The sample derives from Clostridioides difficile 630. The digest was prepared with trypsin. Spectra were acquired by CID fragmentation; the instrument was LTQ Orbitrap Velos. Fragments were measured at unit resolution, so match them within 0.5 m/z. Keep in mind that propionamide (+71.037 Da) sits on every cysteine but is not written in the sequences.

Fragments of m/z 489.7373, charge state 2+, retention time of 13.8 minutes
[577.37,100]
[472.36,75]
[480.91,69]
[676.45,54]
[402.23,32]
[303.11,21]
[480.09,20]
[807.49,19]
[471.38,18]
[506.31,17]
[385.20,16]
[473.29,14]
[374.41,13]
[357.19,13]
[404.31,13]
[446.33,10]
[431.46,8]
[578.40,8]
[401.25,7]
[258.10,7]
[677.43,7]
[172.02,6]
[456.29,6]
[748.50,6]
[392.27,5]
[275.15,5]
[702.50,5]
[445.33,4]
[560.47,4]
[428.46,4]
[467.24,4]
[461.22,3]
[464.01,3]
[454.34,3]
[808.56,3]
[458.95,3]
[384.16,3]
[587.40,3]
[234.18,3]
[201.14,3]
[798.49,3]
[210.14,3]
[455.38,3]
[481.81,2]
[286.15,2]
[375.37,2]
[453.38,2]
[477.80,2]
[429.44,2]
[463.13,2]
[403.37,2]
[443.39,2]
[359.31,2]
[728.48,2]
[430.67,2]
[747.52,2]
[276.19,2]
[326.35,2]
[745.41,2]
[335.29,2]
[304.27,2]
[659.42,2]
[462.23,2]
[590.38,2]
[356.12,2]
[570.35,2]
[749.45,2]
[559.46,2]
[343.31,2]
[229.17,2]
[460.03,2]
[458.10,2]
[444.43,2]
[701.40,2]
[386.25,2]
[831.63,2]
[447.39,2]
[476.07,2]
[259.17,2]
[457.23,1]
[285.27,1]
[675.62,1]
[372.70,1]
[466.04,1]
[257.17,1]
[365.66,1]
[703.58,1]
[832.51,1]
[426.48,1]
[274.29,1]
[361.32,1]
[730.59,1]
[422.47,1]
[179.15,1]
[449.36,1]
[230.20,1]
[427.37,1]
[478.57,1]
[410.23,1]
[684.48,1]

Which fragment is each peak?
577.37 -> y6, 480.91 -> precursor-18^2, 676.45 -> y7, 402.23 -> b4, 303.11 -> b3, 807.49 -> y8, 506.31 -> y5, 385.20 -> b4-17, 473.29 -> b5, 404.31 -> y8^2, 578.40 -> y6 M+1, 677.43 -> y7 M+1, 456.29 -> b5-17, 392.27 -> y4, 275.15 -> a3, 808.56 -> y8 M+1, 384.16 -> b4-18, 587.40 -> b6, 234.18 -> y2, 286.15 -> b3-17, 403.37 -> b4 M+1, 386.25 -> b4-17 M+1, 457.23 -> b5-17 M+1

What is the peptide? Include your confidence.
  GNMVANGTSK, secure, 99%

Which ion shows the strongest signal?
m/z 577.37 is y6: the last 6 residues (ANGTSK), charge 1+.

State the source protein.
Cell wall binding protein cwp2 (cwp2, Q183M5), residues 260 to 269.